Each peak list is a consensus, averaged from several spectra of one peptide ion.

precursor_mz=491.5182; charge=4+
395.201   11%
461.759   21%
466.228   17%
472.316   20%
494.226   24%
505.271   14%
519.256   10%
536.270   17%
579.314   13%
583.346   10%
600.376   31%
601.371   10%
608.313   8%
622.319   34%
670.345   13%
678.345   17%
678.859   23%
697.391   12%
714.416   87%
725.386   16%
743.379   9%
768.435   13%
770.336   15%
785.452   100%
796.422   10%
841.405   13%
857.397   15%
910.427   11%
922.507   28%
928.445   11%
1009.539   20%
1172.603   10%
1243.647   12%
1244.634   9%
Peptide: LADLGHLAYSHANQALLR (confidence 99%)
Modified residues: none; Monoisotopic mass: 1962.0435 Da; Backbone bonds with an ion: 9 of 17
Fragment annotation:
472.316  y(4)
600.376  y(5)
714.416  y(6)
785.452  y(7)
922.507  y(8)
461.759  y(8)++
1009.539  y(9)
505.271  y(9)++
1172.603  y(10)
1243.647  y(11)
622.319  y(11)++
678.859  y(12)++
583.346  y(5)-NH3
697.391  y(6)-NH3
768.435  y(7)-NH3
670.345  y(12)-NH3++
601.371  y(5) M+1
1244.634  y(11) M+1

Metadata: The sample under study is from Zea mays. Fragmented by CID.